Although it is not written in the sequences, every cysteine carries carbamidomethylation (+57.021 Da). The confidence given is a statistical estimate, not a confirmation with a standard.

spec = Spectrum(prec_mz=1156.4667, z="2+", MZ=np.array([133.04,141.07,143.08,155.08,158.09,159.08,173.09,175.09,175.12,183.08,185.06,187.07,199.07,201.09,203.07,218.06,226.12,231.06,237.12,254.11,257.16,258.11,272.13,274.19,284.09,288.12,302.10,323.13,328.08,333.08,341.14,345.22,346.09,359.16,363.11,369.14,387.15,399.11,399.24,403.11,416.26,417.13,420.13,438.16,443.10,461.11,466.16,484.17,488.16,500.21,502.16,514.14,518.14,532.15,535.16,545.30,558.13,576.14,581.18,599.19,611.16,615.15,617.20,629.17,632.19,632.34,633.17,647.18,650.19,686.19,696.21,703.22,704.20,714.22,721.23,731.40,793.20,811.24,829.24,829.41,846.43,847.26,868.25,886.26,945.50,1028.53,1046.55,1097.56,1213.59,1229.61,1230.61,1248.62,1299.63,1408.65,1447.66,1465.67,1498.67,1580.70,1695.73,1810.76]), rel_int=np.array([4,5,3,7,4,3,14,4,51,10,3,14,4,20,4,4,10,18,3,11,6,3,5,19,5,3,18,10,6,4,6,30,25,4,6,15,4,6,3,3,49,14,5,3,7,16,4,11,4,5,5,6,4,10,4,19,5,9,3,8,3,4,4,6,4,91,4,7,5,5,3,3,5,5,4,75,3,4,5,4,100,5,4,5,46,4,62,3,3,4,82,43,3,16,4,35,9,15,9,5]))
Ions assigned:
y1	175.12
y2	274.19
y3	345.22
y4	416.26
y5	545.30
y6	632.34
y7	731.40
y8	846.43
y9	945.50
y10	1046.55
y11	1248.62
y12	1408.65
y13	1465.67
y14	1580.70
y15	1695.73
y16	1810.76
b2	201.09
b3	272.13
b4	387.15
b6	617.20
b8	847.26
y1-17	158.09
y2-17	257.16
y4-17	399.24
y8-17	829.41
y10-18	1028.53
y11-18	1230.61
y13-18	1447.66
b2-18	183.08
b3-18	254.11
b4-18	369.14
b5-18	484.17
b6-18	599.19
b7-18	714.22
b8-18	829.24
a2	173.09
a4	359.16
AA internal	143.08
AD-28 internal	159.08
AD internal	187.07
DD-28 internal	203.07
GC internal	218.06
DD internal	231.06
AAD internal	258.11
SEA internal	288.12
ADD internal	302.10
DGC internal	333.08
DDD internal	346.09
CW[+15.9949] internal	363.11
DDDG internal	403.11
ADDD internal	417.13
GCW[+15.9949] internal	420.13
DDDD internal	461.11
DGCW[+15.9949] internal	535.16
imm. C(cam)	133.04
Potential peptides:
1. EAADDDDDGCW[+15.9949]TVDVSEAAVR 90%
Mods: oxidation on W11
Elemental formula: C92H138N26O42S
Theoretical neutral mass: 2310.9183 Da
Error: +0.3 ppm
Backbone bonds with an ion: 19 of 20
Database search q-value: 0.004
Residues the ladder does not order: E1-A2

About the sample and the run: Species listed for the study: Spodoptera frugiperda and Trichoplusia ni. Sample conditions: strain: Sf21; material: cells; extract: tryptic peptides, high pH reversed-phase prefractionated; method: MaxQuant Andromeda peak list, HCD FTMS. The peptides result from digestion with trypsin. Peaks come from MaxQuant's processed lists, in which most multiply charged fragments are given as 1+.